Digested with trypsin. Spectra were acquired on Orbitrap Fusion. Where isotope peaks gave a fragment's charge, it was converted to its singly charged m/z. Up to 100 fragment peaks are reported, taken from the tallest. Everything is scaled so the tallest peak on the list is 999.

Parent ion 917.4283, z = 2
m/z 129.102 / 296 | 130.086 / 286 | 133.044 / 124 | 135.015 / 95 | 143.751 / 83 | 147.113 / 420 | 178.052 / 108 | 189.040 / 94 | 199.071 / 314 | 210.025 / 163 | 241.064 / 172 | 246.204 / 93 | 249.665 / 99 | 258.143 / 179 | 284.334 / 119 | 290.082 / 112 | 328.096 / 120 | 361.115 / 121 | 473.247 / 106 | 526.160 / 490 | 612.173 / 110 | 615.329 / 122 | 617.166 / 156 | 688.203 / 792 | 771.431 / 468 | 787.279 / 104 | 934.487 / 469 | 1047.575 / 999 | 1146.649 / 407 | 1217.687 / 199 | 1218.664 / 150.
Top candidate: C[+39.9949]PSC[+57.0215]EAVLYRPELEK
Reliability: leaning
Precursor neutral mass: 1832.842 Da
Peak labels:
y1	147.113
y5	615.329
y6	771.431
y7	934.487
y8	1047.575
y9	1146.649
y10	1217.687
b2	241.064
b3	328.096
b5	617.166
b6	688.203
b7	787.279
y1-18	129.102
y1-17	130.086
y2-18	258.143
internal C[+57.0215]E	290.082
internal C[+57.0215]EA	361.115
immonium C(cam)	133.044